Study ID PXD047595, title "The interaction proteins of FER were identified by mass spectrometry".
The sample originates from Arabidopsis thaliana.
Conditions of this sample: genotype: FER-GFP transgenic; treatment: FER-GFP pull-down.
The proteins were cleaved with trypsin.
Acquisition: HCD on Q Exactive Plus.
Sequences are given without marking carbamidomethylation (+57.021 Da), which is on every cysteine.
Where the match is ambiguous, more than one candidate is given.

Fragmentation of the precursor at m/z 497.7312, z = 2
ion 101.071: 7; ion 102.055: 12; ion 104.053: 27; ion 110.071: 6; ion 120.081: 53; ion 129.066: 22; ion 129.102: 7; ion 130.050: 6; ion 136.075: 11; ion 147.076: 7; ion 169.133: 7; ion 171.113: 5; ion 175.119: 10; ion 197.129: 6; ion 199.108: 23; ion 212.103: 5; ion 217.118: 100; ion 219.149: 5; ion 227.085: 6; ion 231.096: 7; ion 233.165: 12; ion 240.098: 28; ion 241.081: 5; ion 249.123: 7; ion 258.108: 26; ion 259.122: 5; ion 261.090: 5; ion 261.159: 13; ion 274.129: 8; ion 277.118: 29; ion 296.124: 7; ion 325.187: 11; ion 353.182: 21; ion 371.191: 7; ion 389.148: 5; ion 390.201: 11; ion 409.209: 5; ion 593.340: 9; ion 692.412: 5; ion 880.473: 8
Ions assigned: 217.118 [y2] | 258.108 [b2] | 371.191 [b3] | 199.108 [y2-H2O] | 240.098 [b2-H2O] | 241.081 [b2-NH3] | 353.182 [b3-H2O] | 102.055 [a1] | 233.165 [int IF-CO] | 249.123 [int FE-CO] | 261.090 [int EM] | 261.159 [int IF] | 277.118 [int FE] | 390.201 [int IFE] | 101.071 [Imm-Q] | 104.053 [Imm-M] | 120.081 [Imm-F]
Rank 1: EQIFEMPT - doubtful
Measured neutral mass: 993.448 Da